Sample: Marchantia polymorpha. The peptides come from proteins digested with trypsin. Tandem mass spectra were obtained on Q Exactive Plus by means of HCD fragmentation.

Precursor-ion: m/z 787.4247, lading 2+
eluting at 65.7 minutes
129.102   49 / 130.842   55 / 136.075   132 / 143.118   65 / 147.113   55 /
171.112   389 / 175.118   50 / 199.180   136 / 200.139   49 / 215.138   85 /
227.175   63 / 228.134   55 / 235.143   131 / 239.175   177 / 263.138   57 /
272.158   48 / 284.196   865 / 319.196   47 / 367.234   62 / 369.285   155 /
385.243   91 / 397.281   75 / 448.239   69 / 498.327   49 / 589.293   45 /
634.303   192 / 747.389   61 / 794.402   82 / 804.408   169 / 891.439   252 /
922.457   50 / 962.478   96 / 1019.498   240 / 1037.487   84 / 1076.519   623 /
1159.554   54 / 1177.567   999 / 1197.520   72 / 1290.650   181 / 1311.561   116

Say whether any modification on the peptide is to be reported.
Negative.

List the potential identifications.
VALITGGASGIGEETAK
P(correct): 0.99

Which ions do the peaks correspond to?
y1 147.113
y3 319.196
y4 448.239
y6 634.303
y7 747.389
y8 804.408
y9 891.439
y10 962.478
y11 1019.498
y12 1076.519
y13 1177.567
y13++ 589.293
y14 1290.650
b2 171.112
b3 284.196
b4 397.281
b5 498.327
y1-H2O 129.102
y2-H2O 200.139
y13-H2O 1159.554
a2 143.118
a4 369.285
int. LI-CO 199.180
int. IT 215.138
int. LI 227.175
int. GIG 228.134
int. ITG 272.158
int. LITG 385.243

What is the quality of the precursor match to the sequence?
The calculated value is m/z 787.4252, and the resulting error is -0.7 ppm.

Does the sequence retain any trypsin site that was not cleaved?
Count: 0.

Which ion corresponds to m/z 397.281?
That's b4 at m/z 397.281, in other words the first 4 residues (VALI), charge 1+.

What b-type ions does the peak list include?
b2, b3, b4 and b5.